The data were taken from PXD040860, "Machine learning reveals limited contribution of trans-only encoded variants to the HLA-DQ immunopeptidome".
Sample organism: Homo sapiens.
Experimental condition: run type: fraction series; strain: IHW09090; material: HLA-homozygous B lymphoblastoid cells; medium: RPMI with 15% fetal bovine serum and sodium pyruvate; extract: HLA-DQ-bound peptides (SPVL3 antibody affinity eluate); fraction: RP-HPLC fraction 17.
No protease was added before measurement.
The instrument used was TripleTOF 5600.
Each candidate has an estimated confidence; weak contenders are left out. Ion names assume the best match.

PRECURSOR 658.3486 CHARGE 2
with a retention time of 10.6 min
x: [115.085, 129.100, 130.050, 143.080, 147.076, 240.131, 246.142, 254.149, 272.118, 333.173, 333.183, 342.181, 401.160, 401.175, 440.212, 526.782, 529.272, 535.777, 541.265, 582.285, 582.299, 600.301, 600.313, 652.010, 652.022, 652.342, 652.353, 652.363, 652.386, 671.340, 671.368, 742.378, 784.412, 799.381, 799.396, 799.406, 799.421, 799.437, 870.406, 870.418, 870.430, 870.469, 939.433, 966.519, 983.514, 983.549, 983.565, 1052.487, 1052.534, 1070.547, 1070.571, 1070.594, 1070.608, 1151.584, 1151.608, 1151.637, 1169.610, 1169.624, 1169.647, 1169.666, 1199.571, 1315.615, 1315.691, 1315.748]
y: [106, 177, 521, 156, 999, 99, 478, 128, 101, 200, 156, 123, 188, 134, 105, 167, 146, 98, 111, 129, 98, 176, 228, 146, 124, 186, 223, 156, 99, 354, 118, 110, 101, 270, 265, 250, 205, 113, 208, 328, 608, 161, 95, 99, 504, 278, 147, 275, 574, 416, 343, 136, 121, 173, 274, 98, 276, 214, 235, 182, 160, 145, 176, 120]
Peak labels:
y1	147.076
y2	246.142
y3	333.173
b2	143.080
b4	401.160
b5	529.272
b6	600.301
b7	671.340
b8	799.396
b9	870.430
b10	983.514
b11	1070.547
b11(2+)	535.777
b12	1169.610
y1-17	130.050
b6-18	582.285
b11-18	1052.534
b11-18(2+)	526.782
b12-18	1151.608
a2	115.085
parent	1315.691
Proposed peptide: AAEEKAAQALSVQ
Estimated confidence: very strong
PTMs: none; Matched intensity: 49%; Bonds covered: 10 of 12; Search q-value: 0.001